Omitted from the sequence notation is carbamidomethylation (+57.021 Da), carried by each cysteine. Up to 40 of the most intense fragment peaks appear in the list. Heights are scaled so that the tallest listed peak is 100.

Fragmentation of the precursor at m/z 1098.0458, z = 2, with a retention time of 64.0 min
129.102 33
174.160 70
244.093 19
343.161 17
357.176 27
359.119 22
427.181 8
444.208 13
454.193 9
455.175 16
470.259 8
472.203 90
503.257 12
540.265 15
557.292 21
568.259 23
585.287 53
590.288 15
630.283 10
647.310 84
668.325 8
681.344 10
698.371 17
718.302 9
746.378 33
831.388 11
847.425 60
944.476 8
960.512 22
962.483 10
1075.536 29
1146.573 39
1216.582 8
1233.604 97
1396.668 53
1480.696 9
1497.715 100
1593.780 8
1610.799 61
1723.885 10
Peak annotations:
- 503.257: y4
- 590.288: y5 +S
- 647.310: y6 +G
- 746.378: y7 +V
- 847.425: y8 +T
- 960.512: y9 +I
- 1075.536: y10 +D
- 1146.573: y11 +A
- 1233.604: y12 +S
- 1396.668: y13 +Y
- 1497.715: y14 +T
- 1610.799: y15 +I
- 1723.885: y16 +I
- 343.161: b3 +LDN
- 472.203: b4 +E
- 585.287: b5 +I
- 698.371: b6 +I
- 962.483: b8 +TY
- 129.102: y1-18
- 630.283: y6-17
- 1216.582: y12-17
- 1480.696: y14-17
- 1593.780: y15-17
- 454.193: b4-18
- 455.175: b4-17
- 568.259: b5-17
- 681.344: b6-17
- 944.476: b8-18
- 444.208: a4
- 557.292: a5
- 244.093: int NE
- 357.176: int NEI
- 359.119: int DNE
- 470.259: int NEII
Sequence: LDNEIITYSADITVGSNNQK
Assignment confidence: high, 99%
Monoisotopic mass: 2194.0754 Da; Precursor mass error: +0.8 ppm; Matched intensity: 90%; Bond coverage: 14 of 19; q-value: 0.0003; Measured neutral mass: 2194.077 Da; Order not shown by the fragments: L1-N3, N17-K20

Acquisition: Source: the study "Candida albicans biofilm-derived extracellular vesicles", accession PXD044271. This sample is of Candida albicans origin. Enzymatic digestion was performed using trypsin. Note that the instrument was Q Exactive HF.